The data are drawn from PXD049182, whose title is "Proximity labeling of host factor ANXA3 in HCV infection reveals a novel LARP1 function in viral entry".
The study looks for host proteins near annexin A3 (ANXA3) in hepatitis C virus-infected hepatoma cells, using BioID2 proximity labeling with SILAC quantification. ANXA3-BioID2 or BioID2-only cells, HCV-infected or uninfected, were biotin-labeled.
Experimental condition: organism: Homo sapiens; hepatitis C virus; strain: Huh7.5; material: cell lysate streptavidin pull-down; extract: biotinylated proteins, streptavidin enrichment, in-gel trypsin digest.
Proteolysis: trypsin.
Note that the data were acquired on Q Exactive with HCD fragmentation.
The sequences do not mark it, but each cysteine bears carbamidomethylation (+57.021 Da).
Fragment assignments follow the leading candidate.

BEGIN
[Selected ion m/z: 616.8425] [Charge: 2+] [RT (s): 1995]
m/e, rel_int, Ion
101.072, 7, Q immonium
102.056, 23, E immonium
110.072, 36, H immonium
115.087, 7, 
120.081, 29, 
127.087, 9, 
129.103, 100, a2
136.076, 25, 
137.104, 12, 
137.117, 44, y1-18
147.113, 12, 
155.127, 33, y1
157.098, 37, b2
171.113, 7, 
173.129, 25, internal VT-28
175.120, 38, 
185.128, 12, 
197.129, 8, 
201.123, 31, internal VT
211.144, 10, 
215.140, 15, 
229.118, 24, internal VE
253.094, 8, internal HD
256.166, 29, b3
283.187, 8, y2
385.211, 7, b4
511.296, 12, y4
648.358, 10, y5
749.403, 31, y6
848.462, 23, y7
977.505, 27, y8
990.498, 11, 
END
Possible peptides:
1) GVVEVTHDLQK(+8.01) | firm
Formula: C47[13C]6H89N13[15N]2O18
Theoretical neutral mass: 1231.6652 Da
Precursor error: +4.3 ppm
Intensity explained: 73%
Bond coverage: 8 of 10
Source protein: Serpin H1 (SERPINH1, P50454)
Residues: 309-319
Measured neutral mass: 1231.670 Da